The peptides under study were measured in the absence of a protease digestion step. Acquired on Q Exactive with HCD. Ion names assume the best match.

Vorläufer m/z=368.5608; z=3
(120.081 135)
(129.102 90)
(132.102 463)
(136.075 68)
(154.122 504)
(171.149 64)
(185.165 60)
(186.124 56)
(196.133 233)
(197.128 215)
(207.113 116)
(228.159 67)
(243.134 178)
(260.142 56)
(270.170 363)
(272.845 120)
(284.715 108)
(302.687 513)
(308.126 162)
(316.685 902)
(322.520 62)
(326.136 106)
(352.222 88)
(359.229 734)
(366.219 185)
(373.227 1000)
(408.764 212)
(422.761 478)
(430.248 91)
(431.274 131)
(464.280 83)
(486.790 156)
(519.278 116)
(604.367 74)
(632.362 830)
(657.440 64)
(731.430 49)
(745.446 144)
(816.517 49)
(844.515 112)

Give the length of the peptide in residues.
9 residues in total.

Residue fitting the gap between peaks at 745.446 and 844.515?
Peak-to-peak difference 99.069; matches valine (V), residue mass 99.068.

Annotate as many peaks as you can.
y1 +L 132.102; y3 +VQ 359.229; b4 519.278; b4(2+) 260.142; b5 +L 632.362; b5(2+) 316.685; b6 +L 745.446; b6(2+) 373.227; b7 +V 844.515; b7(2+) 422.761; b8(2+) +Q 486.790; y2-NH3 243.134; a5 604.367; a7 816.517

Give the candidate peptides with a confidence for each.
#1 QRHPLLVQL, probability 99%

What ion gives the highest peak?
At m/z 373.227: b6(2+), corresponding to the first 6 residues (QRHPLL), charge 2+.

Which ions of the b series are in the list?
b4, b5, b6, b7 and b8.

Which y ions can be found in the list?
y1 and y3.